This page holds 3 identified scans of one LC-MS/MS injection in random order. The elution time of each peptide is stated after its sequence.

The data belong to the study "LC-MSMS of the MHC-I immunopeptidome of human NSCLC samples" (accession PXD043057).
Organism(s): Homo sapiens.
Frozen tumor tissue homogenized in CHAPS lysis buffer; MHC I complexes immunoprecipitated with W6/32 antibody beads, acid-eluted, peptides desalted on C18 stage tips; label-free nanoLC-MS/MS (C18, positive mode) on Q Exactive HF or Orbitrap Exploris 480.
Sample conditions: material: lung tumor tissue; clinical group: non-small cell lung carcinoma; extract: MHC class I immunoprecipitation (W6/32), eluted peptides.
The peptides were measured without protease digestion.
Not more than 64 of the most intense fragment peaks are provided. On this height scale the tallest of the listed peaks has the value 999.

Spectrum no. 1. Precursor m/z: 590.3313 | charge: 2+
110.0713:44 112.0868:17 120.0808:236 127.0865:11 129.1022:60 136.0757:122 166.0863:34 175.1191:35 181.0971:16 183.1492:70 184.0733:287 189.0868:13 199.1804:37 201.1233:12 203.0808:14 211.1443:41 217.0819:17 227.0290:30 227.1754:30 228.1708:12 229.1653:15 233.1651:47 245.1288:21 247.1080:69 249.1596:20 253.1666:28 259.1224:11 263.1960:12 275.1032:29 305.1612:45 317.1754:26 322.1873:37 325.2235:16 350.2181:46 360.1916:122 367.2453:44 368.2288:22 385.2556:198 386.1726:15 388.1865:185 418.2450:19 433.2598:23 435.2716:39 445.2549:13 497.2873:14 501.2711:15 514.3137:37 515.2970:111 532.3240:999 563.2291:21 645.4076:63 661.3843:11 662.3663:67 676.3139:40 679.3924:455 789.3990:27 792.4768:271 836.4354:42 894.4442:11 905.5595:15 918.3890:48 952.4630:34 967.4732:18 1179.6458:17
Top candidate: [-17.0265]-QYILFPLRF (99%)
Assignments:
y1	166.0863
y2	322.1873
y3	435.2716
y4	532.3240
y5	679.3924
y6	792.4768
y7	905.5595
b2	275.1032
b3	388.1865
b4	501.2711
y2-NH3	305.1612
y3-NH3	418.2450
y4-H2O	514.3137
y4-NH3	515.2970
y5-NH3	662.3663
a2	247.1080
a3	360.1916
int PL-CO	183.1492
int IL-CO	199.1804
int PL	211.1443
int IL	227.1754
int FP	245.1288
int PLR	367.2453
imm R-NH3	112.0868
imm F	120.0808
imm Y	136.0757
Elution time: 102.2 minutes

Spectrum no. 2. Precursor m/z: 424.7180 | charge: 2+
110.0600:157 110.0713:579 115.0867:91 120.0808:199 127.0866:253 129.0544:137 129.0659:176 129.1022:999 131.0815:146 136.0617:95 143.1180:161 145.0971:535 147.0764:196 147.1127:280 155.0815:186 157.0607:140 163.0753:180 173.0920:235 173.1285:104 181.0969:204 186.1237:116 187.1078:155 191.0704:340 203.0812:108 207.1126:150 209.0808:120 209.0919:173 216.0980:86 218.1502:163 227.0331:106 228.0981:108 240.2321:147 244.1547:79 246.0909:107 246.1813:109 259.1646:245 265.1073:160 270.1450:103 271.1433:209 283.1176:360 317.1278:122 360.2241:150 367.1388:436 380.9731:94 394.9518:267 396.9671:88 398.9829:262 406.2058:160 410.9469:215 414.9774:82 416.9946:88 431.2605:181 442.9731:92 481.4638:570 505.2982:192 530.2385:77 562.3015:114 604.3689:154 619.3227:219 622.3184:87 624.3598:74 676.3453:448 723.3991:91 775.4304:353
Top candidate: ATGGMANVK (99%)
Assignments:
y1	147.1127
y2	246.1813
y3	360.2241
y4	431.2605
y5	562.3015
y6	619.3227
y7	676.3453
b2	173.0920
y1-H2O	129.1022
b2-H2O	155.0815
a2	145.0971
Elution time: 17.1 minutes

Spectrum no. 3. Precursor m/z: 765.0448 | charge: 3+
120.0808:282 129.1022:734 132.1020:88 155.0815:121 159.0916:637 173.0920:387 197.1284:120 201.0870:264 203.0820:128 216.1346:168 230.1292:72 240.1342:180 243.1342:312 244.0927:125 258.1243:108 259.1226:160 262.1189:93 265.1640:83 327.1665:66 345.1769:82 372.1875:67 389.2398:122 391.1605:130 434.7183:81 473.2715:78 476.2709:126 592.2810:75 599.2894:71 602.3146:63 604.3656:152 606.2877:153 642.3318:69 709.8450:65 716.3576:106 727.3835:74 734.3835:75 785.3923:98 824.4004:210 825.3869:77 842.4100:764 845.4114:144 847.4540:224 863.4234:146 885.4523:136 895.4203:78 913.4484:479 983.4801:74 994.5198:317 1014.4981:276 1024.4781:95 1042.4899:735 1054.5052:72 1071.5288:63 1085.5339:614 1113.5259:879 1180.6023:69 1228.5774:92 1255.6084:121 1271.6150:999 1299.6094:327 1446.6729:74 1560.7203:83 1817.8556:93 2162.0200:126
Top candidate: AEQNRKDAEAWFNEKSKEL (99%)
Assignments:
y1	132.1020
y3	389.2398
y4	476.2709
y5	604.3656
y7	847.4540
y8	994.5198
y9	1180.6023
b2	201.0870
b5	599.2894
b6	727.3835
b7	842.4100
b8	913.4484
b9	1042.4899
b10	1113.5259
b11	1299.6094
b12	1446.6729
b13	1560.7203
b15	1817.8556
b18	2162.0200
y2-H2O	243.1342
y4-NH3^2	230.1292
b7-H2O	824.4004
b7-NH3	825.3869
b9-H2O	1024.4781
a2	173.0920
a8	885.4523
a9	1014.4981
a10	1085.5339
a11	1271.6150
int KS	216.1346
int NE	244.0927
int AW	258.1243
int FN	262.1189
int EKS-H2O	327.1665
int EKS	345.1769
int NEK	372.1875
int FNE	391.1605
int EKSK	473.2715
imm F	120.0808
imm W	159.0916
Elution time: 45.9 minutes